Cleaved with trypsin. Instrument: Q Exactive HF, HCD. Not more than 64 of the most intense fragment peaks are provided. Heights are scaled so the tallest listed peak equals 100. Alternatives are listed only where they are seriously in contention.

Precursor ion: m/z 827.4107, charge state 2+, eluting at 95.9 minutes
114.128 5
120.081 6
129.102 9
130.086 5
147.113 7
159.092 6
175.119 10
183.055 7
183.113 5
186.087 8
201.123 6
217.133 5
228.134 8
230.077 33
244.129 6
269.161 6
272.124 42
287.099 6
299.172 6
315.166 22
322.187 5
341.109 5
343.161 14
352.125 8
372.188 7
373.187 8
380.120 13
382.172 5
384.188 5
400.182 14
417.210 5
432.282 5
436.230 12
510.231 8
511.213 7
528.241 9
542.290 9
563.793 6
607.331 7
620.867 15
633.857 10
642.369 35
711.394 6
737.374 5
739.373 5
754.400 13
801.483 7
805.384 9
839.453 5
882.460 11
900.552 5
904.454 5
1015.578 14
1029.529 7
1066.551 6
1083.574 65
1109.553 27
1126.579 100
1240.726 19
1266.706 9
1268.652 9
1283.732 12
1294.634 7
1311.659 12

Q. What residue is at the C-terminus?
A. R (arginine).

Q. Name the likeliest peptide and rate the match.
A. GGDLGQPFQFK[Carbamyl]NFR (90%)

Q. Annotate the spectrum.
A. imm. F at 120.081; y_1 at 175.119; int. GQ at 186.087; b_3 at 230.077; int. LGQ at 299.172; a_4 at 315.166; y_2 at 322.187; b_4 at 343.161; a_5 at 372.188; int. QPF at 373.187; b_5-H2O at 382.172; b_5 at 400.182; y_3 at 436.230; b_6-H2O at 510.231; b_6-NH3 at 511.213; b_6 at 528.241; y_8(2+) at 563.793; y_4 at 607.331; y_5-NH3 at 737.374; y_5 at 754.400; y_6 at 882.460; y_7 at 1029.529; y_8-NH3 at 1109.553; y_8 at 1126.579; y_10-NH3 at 1294.634; y_10 at 1311.659

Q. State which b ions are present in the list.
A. b3, b4, b5 and b6.

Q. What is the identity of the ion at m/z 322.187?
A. For m/z 322.187, the assignment is y_2: the last 2 residues (FR), charge 1+.

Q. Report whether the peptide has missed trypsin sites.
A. No site was missed.

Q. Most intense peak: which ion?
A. m/z 1126.579, ion y_8, the last 8 residues (PFQFKNFR), charge 1+.